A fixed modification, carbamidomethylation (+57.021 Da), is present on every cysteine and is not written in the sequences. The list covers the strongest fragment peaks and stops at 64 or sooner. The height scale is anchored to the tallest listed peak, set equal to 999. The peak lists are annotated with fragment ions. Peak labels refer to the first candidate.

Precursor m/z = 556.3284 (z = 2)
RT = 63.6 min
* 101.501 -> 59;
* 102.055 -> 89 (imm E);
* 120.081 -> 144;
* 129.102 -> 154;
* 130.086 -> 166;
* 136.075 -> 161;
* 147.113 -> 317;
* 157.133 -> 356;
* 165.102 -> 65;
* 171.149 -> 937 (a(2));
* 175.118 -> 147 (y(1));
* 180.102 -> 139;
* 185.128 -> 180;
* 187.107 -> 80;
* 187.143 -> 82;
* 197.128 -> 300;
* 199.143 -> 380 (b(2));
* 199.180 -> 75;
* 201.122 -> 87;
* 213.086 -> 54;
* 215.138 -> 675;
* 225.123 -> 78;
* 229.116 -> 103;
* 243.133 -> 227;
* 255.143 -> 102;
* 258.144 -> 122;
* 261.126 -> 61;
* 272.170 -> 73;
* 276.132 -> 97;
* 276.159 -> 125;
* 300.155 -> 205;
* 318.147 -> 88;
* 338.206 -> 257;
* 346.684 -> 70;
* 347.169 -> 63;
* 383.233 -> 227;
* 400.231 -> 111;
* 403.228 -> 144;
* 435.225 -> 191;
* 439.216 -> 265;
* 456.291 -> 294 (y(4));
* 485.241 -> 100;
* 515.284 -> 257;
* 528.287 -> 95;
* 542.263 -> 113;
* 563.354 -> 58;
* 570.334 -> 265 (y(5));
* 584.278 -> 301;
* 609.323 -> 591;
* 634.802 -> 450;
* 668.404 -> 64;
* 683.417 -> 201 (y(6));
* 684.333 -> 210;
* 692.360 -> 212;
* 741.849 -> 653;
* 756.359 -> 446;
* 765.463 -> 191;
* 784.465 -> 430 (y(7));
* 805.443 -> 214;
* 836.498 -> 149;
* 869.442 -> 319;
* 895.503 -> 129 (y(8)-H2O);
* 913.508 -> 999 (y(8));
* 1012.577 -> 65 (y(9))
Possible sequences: {"VVETLNPLAR": "high"}
Modifications: none | Formula: C49H86N14O15 | Calculated monoisotopic mass: 1110.6397 Da | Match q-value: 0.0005 | From protein: Rieske domain-containing protein (Mp_4g21140, A0AAF6BC78) | Taxon: Marchantia polymorpha | Measured neutral mass: 1110.642 Da | Residues the ladder does not order: P7-A9

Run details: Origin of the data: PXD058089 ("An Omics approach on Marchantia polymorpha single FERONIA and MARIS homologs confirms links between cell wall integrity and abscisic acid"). Taxon: Marchantia polymorpha. Experimental condition: run type: fraction series; material: thallus with rhizoids; pooled conditions: Tak-1, Tak-2, Mpfer-1, Mpmri-1; extract: strong cation exchange fractionation; fraction: SCX fraction 5. Protease for the digest: trypsin. Precursors were fragmented using HCD; instrument: Q Exactive Plus.